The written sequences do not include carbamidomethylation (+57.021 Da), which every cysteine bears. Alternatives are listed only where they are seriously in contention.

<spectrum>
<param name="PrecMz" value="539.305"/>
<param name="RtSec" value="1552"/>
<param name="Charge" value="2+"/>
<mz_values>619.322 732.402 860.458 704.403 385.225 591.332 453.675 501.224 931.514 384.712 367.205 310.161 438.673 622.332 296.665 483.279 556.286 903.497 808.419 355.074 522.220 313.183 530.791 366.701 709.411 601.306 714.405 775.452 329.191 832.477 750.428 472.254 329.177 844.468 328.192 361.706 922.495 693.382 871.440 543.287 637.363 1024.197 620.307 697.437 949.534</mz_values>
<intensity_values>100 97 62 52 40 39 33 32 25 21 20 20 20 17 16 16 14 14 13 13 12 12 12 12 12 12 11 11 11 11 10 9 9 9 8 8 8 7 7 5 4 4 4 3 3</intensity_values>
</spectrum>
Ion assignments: 310.161 = b5++; 329.177 = y3-NH3; 366.701 = b6++; 367.205 = b3-H2O; 385.225 = b3; 472.254 = b4; 530.791 = prec-NH3++; 601.306 = b5-H2O; 619.322 = b5; 693.382 = y6; 704.403 = a6; 714.405 = b6-H2O; 732.402 = b6; 808.419 = y7; 860.458 = b7; 903.497 = y8-H2O; 931.514 = b8
Best match: RIDSFIQAK 99%
Modifications: none
Chemical formula: C48H80N14O14
Share of listed intensity explained: 59%
Cleavages seen: 7 of 8
Species: Caulobacter vibrioides

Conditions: Species sampled: Caulobacter vibrioides NA1000. Sample conditions: strain: NA1000; material: whole cells. Cleavage enzyme: trypsin. Instrument | timsTOF Pro.